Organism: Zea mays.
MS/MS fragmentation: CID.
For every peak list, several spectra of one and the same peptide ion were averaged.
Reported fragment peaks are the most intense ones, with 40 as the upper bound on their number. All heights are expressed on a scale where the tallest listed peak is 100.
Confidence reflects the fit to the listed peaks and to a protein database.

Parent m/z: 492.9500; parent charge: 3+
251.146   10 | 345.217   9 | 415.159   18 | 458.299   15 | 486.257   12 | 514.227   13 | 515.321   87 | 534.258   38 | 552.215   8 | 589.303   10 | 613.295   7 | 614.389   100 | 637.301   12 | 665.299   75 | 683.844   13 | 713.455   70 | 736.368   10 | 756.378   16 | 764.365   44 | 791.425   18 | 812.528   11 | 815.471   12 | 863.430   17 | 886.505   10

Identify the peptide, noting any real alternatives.
HLPADMVVVGIGIR
Match confidence: firm

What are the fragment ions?
345.217 y3 +GIR | 458.299 y4 +I | 515.321 y5 +G | 614.389 y6 +V | 713.455 y7 +V | 812.528 y8 +V | 251.146 b2 +HL | 534.258 b5 +PAD | 665.299 b6 +M | 764.365 b7 +V | 863.430 b8 +V | 637.301 a6 | 736.368 a7 | 415.159 PADM internal | 514.227 PADMV internal | 613.295 PADMVV internal

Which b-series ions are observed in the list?
b2, b5, b6, b7 and b8.

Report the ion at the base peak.
At m/z 614.389 the ion is y6, which denotes the last 6 residues (VGIGIR), charge 1+.

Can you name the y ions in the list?
y3, y4, y5, y6, y7 and y8.